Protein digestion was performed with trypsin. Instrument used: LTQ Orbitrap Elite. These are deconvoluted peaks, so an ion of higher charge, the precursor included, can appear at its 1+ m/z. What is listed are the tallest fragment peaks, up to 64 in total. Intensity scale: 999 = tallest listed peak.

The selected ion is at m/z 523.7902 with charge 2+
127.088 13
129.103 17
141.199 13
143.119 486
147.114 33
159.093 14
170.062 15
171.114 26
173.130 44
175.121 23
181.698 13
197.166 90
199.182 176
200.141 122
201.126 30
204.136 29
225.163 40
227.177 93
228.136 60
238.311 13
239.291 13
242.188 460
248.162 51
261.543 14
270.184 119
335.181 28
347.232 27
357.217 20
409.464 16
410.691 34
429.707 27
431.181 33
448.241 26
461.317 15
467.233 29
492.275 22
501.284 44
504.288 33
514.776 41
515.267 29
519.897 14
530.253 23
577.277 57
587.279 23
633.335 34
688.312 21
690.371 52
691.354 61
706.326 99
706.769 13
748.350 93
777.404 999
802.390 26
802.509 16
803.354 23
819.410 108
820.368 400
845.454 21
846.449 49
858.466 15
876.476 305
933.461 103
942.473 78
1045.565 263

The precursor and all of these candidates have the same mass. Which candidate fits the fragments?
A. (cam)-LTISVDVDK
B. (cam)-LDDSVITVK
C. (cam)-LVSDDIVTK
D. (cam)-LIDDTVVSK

C ((cam)-LVSDDIVTK). Matched b and y ions per candidate: 3 for A, 5 for B, 10 for C and 3 for D.

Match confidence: 90%
Peak annotations:
ion	m/z
y1	147.114
y2	248.162
y3	347.232
y6	690.371
y7	777.404
y8	876.476
b1	171.114
b2	270.184
b3	357.217
b5	587.279
y1-H2O	129.103
y8-H2O	858.466
a1	143.119
a2	242.188
internal VT-CO	173.130
internal VT	201.126
internal SDDI	431.181